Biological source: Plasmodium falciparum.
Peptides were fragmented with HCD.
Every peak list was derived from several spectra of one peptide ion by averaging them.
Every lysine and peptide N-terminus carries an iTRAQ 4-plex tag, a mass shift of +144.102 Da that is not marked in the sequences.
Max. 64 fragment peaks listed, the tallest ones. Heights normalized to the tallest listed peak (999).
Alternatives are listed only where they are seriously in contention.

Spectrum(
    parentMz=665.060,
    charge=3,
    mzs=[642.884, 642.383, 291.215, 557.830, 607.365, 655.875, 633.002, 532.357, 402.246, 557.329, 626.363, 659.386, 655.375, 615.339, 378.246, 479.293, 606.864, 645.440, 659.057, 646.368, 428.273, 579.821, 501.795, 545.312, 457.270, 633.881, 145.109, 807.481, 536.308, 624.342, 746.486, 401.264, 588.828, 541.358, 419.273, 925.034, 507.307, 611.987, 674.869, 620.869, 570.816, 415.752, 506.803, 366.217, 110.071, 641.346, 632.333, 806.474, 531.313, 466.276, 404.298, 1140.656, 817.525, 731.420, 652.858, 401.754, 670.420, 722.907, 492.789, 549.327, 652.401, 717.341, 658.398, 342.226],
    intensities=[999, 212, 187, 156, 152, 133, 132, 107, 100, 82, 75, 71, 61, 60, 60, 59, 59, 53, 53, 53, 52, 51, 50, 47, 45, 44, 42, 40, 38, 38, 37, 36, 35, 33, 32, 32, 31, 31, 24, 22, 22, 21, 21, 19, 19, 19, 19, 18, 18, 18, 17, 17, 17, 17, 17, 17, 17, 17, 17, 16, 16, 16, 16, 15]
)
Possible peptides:
1) QGEKVTASSATLLQK, 99%
Modifications: only the fixed ones; Calculated mass: 1992.1581 Da; Explained intensity: 30%; Cleavages seen: 11 of 14; Stretches of unproven order: Q1-K4
Peak assignments: 291.215 = y(1) | 532.357 = y(3) | 402.246 = y(2)-NH3 | 659.386 = parent-NH3^3 | 615.339 = b(10)-H2O^2 | 645.440 = y(4) | 659.057 = parent-H2O^3 | 579.821 = b(9)-H2O^2 | 501.795 = b(7)^2 | 545.312 = b(8)^2 | 457.270 = b(6)-H2O^2 | 145.109 = tag ion | 536.308 = b(8)-H2O^2 | 624.342 = b(10)^2 | 746.486 = y(5) | 401.264 = y(2)-H2O | 588.828 = b(9)^2 | 419.273 = y(2) | 674.869 = b(11)^2 | 415.752 = b(5)^2 | 366.217 = b(4)^2 | 466.276 = b(6)^2 | 817.525 = y(6) | 492.789 = b(7)-H2O^2